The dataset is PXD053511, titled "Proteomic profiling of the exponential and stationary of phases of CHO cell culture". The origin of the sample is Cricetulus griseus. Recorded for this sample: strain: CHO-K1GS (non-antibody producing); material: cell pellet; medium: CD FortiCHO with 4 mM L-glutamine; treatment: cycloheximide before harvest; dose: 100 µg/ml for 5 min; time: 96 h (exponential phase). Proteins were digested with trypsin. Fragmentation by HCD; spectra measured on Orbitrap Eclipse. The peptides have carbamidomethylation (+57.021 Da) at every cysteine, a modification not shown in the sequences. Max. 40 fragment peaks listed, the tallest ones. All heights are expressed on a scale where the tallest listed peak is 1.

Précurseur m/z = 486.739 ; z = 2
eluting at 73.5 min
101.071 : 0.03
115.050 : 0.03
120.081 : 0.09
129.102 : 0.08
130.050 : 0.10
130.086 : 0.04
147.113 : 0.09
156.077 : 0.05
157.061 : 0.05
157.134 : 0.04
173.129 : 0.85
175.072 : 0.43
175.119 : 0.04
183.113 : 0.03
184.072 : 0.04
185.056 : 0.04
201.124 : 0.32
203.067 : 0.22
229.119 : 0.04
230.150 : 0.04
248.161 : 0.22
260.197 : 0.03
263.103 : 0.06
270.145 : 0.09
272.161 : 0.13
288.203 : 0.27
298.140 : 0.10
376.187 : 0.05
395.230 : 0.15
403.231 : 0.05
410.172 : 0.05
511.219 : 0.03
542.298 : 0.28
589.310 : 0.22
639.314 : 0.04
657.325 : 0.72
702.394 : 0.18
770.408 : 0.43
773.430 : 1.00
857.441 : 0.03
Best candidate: DSLDFFTK
Reliability: 99%
Could also be: none found
Formula: C45H65N9O15; Bonds covered: 7 of 7; Protein match: Guanine nucleotide-binding protein-like 3 (Gnl3, A0A9J7F2E1); Species: Cricetulus griseus
Peak annotations: y1 (147.113), y2 (248.161), y3 (395.230), y4 (542.298), y5 (657.325), y6 (770.408), y7 (857.441), b2 (203.067), y1-H2O (129.102), y1-NH3 (130.086), y2-H2O (230.150), y5-H2O (639.314), b2-H2O (185.056), b3-H2O (298.140), a2 (175.072), int. SL-CO (173.129), int. SL-H2O (183.113), int. SL (201.124), int. LD (229.119), int. DF (263.103), int. LDF (376.187), int. DFF (410.172), int. DFFT (511.219), Imm-F (120.081)